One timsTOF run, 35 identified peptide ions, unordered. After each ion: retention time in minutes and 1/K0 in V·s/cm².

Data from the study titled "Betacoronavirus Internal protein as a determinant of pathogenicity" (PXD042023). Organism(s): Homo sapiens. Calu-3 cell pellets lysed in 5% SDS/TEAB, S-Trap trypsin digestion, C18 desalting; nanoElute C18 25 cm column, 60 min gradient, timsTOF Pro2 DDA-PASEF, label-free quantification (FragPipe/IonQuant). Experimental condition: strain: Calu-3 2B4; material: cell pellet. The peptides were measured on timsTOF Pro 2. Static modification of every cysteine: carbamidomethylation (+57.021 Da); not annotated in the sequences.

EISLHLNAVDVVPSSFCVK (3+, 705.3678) RT 45.9 min; 1/K0 = 0.999
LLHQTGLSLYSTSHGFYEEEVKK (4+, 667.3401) RT 32.6 min; 1/K0 = 0.910
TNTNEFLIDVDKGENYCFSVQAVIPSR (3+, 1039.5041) RT 47.7 min; 1/K0 = 1.073
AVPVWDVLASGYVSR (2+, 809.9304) RT 49.1 min; 1/K0 = 1.142
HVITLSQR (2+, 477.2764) RT 12.9 min; 1/K0 = 0.805
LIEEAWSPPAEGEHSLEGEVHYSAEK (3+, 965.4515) RT 36.6 min; 1/K0 = 1.146
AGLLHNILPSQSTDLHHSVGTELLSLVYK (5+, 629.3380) RT 47.9 min; 1/K0 = 0.905
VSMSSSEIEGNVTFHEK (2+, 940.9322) RT 29.2 min; 1/K0 = 1.196
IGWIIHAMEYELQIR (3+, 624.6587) RT 50.3 min; 1/K0 = 0.872
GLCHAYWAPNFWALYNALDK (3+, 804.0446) RT 52.0 min; 1/K0 = 0.921
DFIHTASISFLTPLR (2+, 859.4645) RT 49.4 min; 1/K0 = 1.092
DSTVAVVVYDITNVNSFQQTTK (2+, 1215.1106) RT 51.2 min; 1/K0 = 1.294
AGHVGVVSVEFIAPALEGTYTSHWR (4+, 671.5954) RT 45.7 min; 1/K0 = 0.963
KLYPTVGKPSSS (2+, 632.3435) RT 16.8 min; 1/K0 = 0.920
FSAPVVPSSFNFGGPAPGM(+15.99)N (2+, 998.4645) RT 48.9 min; 1/K0 = 1.157
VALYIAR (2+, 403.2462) RT 26.4 min; 1/K0 = 0.779
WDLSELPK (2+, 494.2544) RT 39.4 min; 1/K0 = 0.827
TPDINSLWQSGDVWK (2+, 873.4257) RT 46.8 min; 1/K0 = 1.104
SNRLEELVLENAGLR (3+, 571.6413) RT 42.1 min; 1/K0 = 0.834
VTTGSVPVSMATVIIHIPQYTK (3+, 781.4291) RT 47.2 min; 1/K0 = 1.022
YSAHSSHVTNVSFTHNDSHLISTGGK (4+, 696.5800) RT 20.4 min; 1/K0 = 0.918
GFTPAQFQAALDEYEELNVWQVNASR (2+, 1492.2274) RT 54.1 min; 1/K0 = 1.453
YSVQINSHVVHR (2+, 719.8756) RT 18.7 min; 1/K0 = 1.019
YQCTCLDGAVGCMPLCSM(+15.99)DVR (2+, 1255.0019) RT 39.6 min; 1/K0 = 1.273
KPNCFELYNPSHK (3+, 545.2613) RT 19.9 min; 1/K0 = 0.806
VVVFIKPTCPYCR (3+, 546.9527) RT 31.8 min; 1/K0 = 0.877
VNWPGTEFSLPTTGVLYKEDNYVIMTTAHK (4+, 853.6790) RT 48.6 min; 1/K0 = 1.055
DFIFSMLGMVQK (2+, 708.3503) RT 54.6 min; 1/K0 = 0.991
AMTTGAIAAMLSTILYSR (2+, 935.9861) RT 57.5 min; 1/K0 = 1.176
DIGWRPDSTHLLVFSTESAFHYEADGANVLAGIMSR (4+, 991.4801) RT 53.9 min; 1/K0 = 1.029
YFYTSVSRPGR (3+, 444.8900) RT 21.2 min; 1/K0 = 0.793
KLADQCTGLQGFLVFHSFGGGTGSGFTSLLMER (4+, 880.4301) RT 51.8 min; 1/K0 = 0.927
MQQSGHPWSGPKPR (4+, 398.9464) RT 11.8 min; 1/K0 = 0.738
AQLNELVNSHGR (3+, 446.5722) RT 19.5 min; 1/K0 = 0.750
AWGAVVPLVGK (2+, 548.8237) RT 40.6 min; 1/K0 = 0.864